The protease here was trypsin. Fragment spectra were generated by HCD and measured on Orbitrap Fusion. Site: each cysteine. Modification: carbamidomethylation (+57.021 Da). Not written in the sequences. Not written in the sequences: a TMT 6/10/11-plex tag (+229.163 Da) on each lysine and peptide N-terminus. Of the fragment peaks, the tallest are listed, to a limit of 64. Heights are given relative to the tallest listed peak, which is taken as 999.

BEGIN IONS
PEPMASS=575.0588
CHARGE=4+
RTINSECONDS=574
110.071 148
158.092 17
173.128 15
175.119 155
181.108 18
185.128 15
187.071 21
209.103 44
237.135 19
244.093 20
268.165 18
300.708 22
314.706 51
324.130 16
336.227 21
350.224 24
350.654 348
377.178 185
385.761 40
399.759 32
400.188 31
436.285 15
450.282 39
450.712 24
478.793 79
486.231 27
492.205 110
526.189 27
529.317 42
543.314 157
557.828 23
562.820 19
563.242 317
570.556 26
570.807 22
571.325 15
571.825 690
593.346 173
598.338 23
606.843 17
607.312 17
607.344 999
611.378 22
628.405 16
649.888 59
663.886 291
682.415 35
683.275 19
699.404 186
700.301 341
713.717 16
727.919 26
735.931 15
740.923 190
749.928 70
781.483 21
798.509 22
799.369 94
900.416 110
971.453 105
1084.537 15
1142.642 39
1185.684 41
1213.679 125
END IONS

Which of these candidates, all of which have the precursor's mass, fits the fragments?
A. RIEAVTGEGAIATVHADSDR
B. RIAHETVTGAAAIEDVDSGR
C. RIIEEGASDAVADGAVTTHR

A, i.e. RIEAVTGEGAIATVHADSDR.

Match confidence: secure, 99%
Identified fragments: 110.071 (Imm-H) | 158.092 (y1-NH3) | 175.119 (y1) | 181.108 (int(HA-CO)) | 185.128 (int(AI)) | 187.071 (int(GE)) | 209.103 (int(HA)) | 237.135 (int(VH)) | 244.093 (int(GEG)) | 314.706 (b3 2+) | 324.130 (int(HAD)) | 350.224 (b4 2+) | 350.654 (y6 2+) | 377.178 (y3) | 399.759 (b5 2+) | 400.188 (y7 2+) | 450.282 (b6 2+) | 450.712 (y8 2+) | 478.793 (b7 2+) | 486.231 (y9 2+) | 492.205 (y4) | 543.314 (b8 2+) | 562.820 (b9-H2O 2+) | 563.242 (y5) | 570.556 (p-H2O 4+) | 570.807 (p-NH3 4+) | 571.825 (b9 2+) | 598.338 (b10-H2O 2+) | 607.344 (b10 2+) | 611.378 (b3-NH3) | 628.405 (b3) | 663.886 (b11 2+) | 682.415 (b4-NH3) | 683.275 (y6-NH3) | 699.404 (b12 2+) | 700.301 (y6) | 740.923 (b13-H2O 2+) | 749.928 (b13 2+) | 781.483 (b5-NH3) | 798.509 (b5) | 799.369 (y7) | 900.416 (y8) | 971.453 (y9) | 1084.537 (y10) | 1142.642 (b9) | 1185.684 (a10) | 1213.679 (b10)